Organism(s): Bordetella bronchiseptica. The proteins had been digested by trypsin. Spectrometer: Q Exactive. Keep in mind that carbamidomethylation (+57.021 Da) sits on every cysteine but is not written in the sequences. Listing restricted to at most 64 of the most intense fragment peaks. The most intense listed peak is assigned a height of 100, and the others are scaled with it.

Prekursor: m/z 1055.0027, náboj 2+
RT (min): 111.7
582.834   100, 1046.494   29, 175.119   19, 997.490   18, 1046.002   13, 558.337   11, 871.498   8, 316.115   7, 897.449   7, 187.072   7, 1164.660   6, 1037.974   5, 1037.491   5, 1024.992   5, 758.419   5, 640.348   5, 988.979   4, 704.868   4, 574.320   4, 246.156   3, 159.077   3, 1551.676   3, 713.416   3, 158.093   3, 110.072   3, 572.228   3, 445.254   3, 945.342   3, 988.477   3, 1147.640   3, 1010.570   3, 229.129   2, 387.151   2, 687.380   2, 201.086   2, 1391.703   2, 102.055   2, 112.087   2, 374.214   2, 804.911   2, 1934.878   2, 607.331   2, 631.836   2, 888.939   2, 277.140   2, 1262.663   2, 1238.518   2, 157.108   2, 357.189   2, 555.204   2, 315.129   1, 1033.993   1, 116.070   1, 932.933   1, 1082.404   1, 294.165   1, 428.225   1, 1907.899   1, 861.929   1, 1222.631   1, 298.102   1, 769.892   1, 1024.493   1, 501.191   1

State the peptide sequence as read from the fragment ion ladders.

Given a precursor m/z of 1055.0027 and a charge of 2+, the neutral mass equals 2107.991 Da.

y ladder, starting at 19.018 for water plus a proton, read from the C-terminus:
y1 175.119: +156.101 = R
y2 246.156: +71.037 = A
y3 374.214: +128.058 = Q
y4 445.254: +71.040 = A
y5 558.337: +113.083 = L/I
y6 687.380: +129.043 = E
y7 758.419: +71.039 = A
y8 871.498: +113.079 = L/I
y10 1164.660: +293.162 = perhaps H + R (order unknown)
Last y ion to MH+: 944.34 = residues left unassigned

We read the b series from the N-terminus, starting from a proton (1.007):
b 187.072: +186.065 = perhaps W, or A + D, or E + G (order unknown)
b 316.115: +129.043 = E
b 387.151: +71.036 = A
b 501.191: +114.040 = N
b 572.228: +71.037 = A
b 945.342: +373.114 = residues left unassigned
b 1082.404: +137.062 = H
b 1238.518: +156.114 = R
b 1551.676: +313.158 = residues left unassigned
b 1934.878: +383.202 = residues left unassigned
MH+ less water exceeds the last b ion by 156.11, corresponding to R

These singly charged ions give only part of the sequence: <186.065>EANA<373.114>HRLAELAQAR. Any L could be I.

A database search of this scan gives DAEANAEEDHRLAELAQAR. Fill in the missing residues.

DA accounts for the 186.065 gap (calc. 186.064).
EED accounts for the 373.114 gap (calc. 373.112).
Total: 2107.988 Da calculated, 2107.991 Da from the precursor.

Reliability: high
Fragment assignments:
582.83  y(10) 2+
1046.49  precursor-NH3 2+
175.12  y(1)
997.49  y(18) 2+
1046.00  precursor-H2O 2+
558.34  y(5)
871.50  y(8)
316.12  b(3)
897.45  y(16) 2+
187.07  b(2)
1164.66  y(10)
758.42  y(7)
640.35  y(11) 2+
988.98  y(18)-NH3 2+
704.87  y(12) 2+
574.32  y(10)-NH3 2+
246.16  y(2)
159.08  a(2)
1551.68  b(14)
158.09  y(1)-NH3
110.07  imm(H)
572.23  b(6)
445.25  y(4)
945.34  b(9)
988.48  y(18)-H2O 2+
1147.64  y(10)-NH3
1010.57  y(9)-NH3
229.13  y(2)-NH3
387.15  b(4)
687.38  y(6)
201.09  internal-AE
1391.70  y(12)-NH3
102.06  imm(E)
112.09  imm(R-NH3)
374.21  y(3)
804.91  y(14) 2+
1934.88  b(18)
631.84  y(11)-NH3 2+
888.94  y(16)-NH3 2+
1262.66  y(11)-NH3
1238.52  b(11)
157.11  y(1)-H2O
357.19  y(3)-NH3
555.20  b(6)-NH3
315.13  internal-EAN
1082.40  b(10)
294.17  internal-HR
428.23  y(4)-NH3
861.93  y(15) 2+
298.10  b(3)-H2O
501.19  b(5)